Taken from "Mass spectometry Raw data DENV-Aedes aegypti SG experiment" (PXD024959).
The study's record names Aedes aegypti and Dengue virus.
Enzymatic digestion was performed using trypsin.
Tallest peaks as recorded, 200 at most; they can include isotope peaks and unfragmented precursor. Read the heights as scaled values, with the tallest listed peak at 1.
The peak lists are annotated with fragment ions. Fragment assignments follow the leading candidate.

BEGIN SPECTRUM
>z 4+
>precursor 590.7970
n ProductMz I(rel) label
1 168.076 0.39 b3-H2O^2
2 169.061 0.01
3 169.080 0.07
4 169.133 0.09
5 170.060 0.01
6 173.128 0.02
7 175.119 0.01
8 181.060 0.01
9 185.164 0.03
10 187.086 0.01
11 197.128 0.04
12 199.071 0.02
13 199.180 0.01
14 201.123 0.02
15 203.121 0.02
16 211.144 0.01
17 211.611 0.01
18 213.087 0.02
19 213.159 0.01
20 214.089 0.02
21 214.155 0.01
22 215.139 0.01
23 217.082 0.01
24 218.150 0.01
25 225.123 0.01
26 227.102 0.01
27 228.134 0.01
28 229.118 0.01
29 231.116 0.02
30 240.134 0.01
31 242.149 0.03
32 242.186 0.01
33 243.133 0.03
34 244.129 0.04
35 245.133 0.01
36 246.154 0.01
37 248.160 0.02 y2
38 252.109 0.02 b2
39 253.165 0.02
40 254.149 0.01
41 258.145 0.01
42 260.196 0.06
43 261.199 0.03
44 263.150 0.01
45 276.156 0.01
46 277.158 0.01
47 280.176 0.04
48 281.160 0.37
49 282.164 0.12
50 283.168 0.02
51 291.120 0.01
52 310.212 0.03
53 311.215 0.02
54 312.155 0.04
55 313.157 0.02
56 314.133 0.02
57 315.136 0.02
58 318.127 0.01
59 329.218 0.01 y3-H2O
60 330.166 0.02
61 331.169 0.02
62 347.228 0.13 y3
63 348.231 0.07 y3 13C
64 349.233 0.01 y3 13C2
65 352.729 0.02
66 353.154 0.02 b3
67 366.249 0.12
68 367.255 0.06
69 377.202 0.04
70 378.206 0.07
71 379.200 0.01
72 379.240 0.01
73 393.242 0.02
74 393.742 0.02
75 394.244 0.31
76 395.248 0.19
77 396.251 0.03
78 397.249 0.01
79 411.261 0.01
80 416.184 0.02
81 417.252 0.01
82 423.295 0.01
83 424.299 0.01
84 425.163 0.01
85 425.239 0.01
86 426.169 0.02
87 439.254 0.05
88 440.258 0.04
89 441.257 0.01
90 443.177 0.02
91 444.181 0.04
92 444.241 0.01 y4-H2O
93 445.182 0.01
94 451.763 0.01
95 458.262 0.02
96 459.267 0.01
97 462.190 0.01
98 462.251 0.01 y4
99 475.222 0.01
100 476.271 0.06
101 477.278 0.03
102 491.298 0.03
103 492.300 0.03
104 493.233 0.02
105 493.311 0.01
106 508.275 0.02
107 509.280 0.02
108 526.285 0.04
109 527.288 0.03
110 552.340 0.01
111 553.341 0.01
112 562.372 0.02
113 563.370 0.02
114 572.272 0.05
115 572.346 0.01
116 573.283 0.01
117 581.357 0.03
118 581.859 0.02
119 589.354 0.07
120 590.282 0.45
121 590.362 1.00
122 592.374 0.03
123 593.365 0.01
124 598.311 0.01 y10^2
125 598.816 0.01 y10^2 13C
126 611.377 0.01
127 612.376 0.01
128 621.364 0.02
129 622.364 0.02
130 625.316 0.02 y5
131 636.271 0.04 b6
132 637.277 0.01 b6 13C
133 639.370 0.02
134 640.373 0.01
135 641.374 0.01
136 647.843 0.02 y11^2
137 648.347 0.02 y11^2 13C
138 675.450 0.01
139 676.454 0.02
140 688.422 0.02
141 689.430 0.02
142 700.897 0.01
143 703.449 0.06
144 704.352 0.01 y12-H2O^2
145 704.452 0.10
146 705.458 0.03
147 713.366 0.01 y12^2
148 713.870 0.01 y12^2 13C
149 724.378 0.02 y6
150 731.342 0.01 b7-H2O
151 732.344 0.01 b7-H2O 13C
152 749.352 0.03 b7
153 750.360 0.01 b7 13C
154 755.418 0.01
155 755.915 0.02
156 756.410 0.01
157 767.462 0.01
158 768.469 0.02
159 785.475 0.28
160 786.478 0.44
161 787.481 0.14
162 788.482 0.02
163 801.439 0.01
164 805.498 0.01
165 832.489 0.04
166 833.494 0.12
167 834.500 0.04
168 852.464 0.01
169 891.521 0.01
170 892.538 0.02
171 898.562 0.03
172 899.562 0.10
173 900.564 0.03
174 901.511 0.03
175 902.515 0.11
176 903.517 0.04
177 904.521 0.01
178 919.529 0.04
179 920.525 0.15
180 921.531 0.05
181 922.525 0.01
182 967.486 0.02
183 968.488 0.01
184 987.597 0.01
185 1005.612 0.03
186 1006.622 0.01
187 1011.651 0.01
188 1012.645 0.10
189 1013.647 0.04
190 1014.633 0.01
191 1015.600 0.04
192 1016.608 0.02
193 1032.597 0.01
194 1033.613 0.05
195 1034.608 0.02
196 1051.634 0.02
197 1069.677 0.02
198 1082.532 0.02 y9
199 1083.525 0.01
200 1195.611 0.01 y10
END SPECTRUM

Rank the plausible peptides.
HNTPADLWMVIDDKVYDVTK, high

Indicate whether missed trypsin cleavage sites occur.
1 altogether: after K14.

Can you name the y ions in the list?
y2, y3, y4, y5, y6, y9, y10, y11 and y12.